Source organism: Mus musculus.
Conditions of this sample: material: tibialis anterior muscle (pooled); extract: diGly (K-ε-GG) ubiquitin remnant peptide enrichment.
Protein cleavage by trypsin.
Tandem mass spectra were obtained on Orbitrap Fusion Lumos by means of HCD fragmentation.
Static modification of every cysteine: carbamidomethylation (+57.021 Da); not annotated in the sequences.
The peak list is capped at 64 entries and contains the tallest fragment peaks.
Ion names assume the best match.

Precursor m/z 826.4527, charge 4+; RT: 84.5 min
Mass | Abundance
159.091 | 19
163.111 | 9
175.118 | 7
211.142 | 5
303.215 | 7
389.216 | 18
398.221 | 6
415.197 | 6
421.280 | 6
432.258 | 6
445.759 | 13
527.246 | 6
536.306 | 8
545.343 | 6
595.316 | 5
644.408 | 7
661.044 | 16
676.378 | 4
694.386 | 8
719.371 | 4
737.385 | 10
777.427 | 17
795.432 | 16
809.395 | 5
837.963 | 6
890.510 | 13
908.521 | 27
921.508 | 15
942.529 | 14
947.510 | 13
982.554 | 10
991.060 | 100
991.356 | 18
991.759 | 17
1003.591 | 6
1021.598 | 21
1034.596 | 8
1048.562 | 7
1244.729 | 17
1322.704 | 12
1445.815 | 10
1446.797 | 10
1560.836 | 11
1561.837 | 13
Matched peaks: 159.091 [immonium W] | 175.118 [y1] | 211.142 [internal-PL] | 303.215 [y2] | 389.216 [b8-18^2] | 398.221 [b8^2] | 415.197 [internal-LWD] | 421.280 [internal-PPLI] | 432.258 [y3] | 445.759 [b9-18^2] | 536.306 [internal-PPLID] | 545.343 [y4] | 595.316 [b6] | 644.408 [y5] | 661.044 [y18^3] | 676.378 [b7-18] | 694.386 [b7] | 777.427 [b8-18] | 795.432 [b8] | 890.510 [b9-18] | 908.521 [b9] | 921.508 [y7] | 942.529 [y17^2] | 982.554 [y18-17^2] | 991.060 [y18^2] | 1003.591 [b10-18] | 1021.598 [b10] | 1034.596 [y8] | 1048.562 [y19^2] | 1244.729 [y10] | 1322.704 [b12] | 1445.815 [y13] | 1560.836 [y14] | 1561.837 [y14 isotope]
Plausible peptides:
  HVSLGTVTLLWDPPLIDGGSPIINYVIEKR (prob. 0.90)
Elemental formula: C153H244N38O43
Precursor mass error: -7.8 ppm
Source protein: Titin (Ttn, A2ASS6)
Protein positions: 29165-29194
Protein's organism: Mus musculus
Precursor neutral mass: 3301.782 Da
Stretches of unproven order: H1-T6, P14-I16, G18-S20, P21-I22, N24-Y25